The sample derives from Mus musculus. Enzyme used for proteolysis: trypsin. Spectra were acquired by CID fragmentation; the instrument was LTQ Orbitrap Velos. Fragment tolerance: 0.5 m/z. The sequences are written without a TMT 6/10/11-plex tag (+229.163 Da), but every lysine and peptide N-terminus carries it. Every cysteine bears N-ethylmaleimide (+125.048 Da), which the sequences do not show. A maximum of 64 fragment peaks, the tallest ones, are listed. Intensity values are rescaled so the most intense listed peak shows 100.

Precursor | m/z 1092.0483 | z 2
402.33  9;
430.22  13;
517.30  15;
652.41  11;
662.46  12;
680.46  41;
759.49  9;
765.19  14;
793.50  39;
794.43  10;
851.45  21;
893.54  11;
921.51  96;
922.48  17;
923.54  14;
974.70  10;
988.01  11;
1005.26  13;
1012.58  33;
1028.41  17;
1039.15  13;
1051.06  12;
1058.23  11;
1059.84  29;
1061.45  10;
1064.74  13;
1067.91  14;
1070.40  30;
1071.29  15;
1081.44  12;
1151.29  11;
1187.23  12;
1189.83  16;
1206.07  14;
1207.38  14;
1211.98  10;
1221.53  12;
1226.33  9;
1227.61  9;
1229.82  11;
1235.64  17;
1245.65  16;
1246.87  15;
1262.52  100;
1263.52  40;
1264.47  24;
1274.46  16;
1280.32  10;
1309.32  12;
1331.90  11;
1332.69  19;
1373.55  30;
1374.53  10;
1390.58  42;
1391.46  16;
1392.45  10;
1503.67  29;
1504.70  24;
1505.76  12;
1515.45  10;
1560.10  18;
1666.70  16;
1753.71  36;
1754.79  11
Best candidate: SISYIQPNTVCFWDR [99%]
PTMs: only the fixed ones
Calculated mass: 2182.0720 Da
Matched intensity: 53%
Backbone bonds with an ion: 6 of 14
Source protein: Myeloid-associated differentiation marker (Myadm, O35682)
Protein positions: 276-290
Taxon: Mus musculus
Measured neutral mass: 2182.082 Da
Assigned peaks:
402.33  9 "a2";
430.22  13 "b2";
517.30  15 "b3";
652.41  11 "a4";
662.46  12 "none";
680.46  41 "b4";
759.49  9 "none";
765.19  14 "none";
793.50  39 "b5";
794.43  10 "b5 isotope";
851.45  21 "y5";
893.54  11 "a6";
921.51  96 "b6";
922.48  17 "b6 isotope";
923.54  14 "none";
974.70  10 "none";
988.01  11 "none";
1005.26  13 "none";
1012.58  33 "none";
1028.41  17 "none";
1039.15  13 "none";
1051.06  12 "none";
1058.23  11 "none";
1059.84  29 "none";
1061.45  10 "none";
1064.74  13 "none";
1067.91  14 "none";
1070.40  30 "none";
1071.29  15 "none";
1081.44  12 "none";
1151.29  11 "none";
1187.23  12 "none";
1189.83  16 "none";
1206.07  14 "none";
1207.38  14 "none";
1211.98  10 "none";
1221.53  12 "none";
1226.33  9 "none";
1227.61  9 "none";
1229.82  11 "none";
1235.64  17 "none";
1245.65  16 "none";
1246.87  15 "none";
1262.52  100 "y9";
1263.52  40 "y9 isotope";
1264.47  24 "none";
1274.46  16 "none";
1280.32  10 "none";
1309.32  12 "none";
1331.90  11 "none";
1332.69  19 "b10";
1373.55  30 "y10-NH3";
1374.53  10 "y10-NH3 isotope";
1390.58  42 "y10";
1391.46  16 "y10 isotope";
1392.45  10 "none";
1503.67  29 "y11";
1504.70  24 "y11 isotope";
1505.76  12 "none";
1515.45  10 "none";
1560.10  18 "none";
1666.70  16 "y12";
1753.71  36 "y13";
1754.79  11 "y13 isotope"